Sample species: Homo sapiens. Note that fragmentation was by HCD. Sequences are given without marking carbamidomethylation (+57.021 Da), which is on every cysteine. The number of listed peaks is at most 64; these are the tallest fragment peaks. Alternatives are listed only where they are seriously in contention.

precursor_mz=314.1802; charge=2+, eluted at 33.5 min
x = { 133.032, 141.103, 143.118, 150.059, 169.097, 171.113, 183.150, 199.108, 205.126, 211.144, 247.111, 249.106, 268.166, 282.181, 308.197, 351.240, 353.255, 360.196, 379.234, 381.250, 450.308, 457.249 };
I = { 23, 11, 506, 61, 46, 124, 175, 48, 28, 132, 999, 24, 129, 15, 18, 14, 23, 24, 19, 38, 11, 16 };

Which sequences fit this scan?
1. AVPLPM - probable, 85%

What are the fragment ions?
| m/z | ion |
|---|---|
| 143.118 | a2 |
| 150.059 | y1 |
| 171.113 | b2 |
| 183.150 | internal PL-CO |
| 211.144 | internal PL |
| 247.111 | y2 |
| 268.166 | b3 |
| 308.197 | internal PLP |
| 353.255 | a4 |
| 360.196 | y3 |
| 381.250 | b4 |
| 457.249 | y4 |

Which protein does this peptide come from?
Phytanoyl-CoA hydroxylase-interacting protein (PHYHIP, Q92561), residues 65 to 70; the same sequence is also encoded elsewhere (other genes: 1).

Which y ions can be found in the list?
y1, y2, y3 and y4.